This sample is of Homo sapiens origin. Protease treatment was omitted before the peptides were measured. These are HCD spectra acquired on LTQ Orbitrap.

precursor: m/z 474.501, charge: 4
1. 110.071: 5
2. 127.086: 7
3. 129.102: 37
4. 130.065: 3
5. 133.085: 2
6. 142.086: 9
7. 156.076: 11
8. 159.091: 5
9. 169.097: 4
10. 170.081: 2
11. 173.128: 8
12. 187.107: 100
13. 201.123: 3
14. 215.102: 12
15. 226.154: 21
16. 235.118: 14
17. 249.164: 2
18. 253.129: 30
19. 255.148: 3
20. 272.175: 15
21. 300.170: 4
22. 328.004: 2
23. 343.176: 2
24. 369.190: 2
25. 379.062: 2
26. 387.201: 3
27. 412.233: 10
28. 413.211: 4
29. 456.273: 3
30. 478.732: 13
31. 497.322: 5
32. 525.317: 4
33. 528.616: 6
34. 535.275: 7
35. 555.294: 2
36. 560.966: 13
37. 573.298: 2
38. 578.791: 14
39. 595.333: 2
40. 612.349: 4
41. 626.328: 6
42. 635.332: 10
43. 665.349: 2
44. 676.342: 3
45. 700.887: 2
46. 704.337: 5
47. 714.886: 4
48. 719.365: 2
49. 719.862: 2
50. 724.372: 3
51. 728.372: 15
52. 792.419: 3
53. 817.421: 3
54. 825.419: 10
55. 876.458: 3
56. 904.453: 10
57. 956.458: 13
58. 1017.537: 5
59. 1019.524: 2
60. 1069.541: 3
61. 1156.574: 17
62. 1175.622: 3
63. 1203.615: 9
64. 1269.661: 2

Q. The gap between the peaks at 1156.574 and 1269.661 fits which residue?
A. The spacing comes out at 113.087. That corresponds to leucine or isoleucine (L/I), residue mass 113.084.

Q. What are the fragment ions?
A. 156.08 is y1 | 253.13 is y2 | 595.33 is y5 | 724.37 is y6 | 825.42 is y7 | 413.21 is y7(2+) | 956.46 is y8 | 478.73 is y8(2+) | 1069.54 is y9 | 535.28 is y9(2+) | 1156.57 is y10 | 578.79 is y10(2+) | 1269.66 is y11 | 635.33 is y11(2+) | 728.37 is y12(2+) | 792.42 is y13(2+) | 528.62 is y13(3+) | 560.97 is y14(3+) | 215.10 is b2 | 626.33 is b5 | 235.12 is y2-18 | 719.37 is y12-18(2+) | 719.86 is y12-17(2+) | 187.11 is a2 | 173.13 is internal IS-28 | 201.12 is internal IS | 226.15 is internal PK | 272.18 is internal WI-28 | 300.17 is internal WI | 369.19 is internal WIS-18 | 387.20 is internal WIS | 412.23 is internal PKW | 525.32 is internal PKWI | 612.35 is internal PKWIS | 110.07 is imm(H) | 159.09 is imm(W)

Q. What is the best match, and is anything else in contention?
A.
  DVPKWISIMTERSVPH [99%]

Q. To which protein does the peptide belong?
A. Annexin A2 (ANXA2, P07355), residues 209 to 224; the same sequence is also encoded elsewhere (other genes: 1).

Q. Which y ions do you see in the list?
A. y1, y2, y5, y6, y7, y8, y9, y10, y11, y12, y13 and y14.

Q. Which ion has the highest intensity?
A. m/z 187.107 is a2: the first 2 residues (DV), charge 1+, minus CO.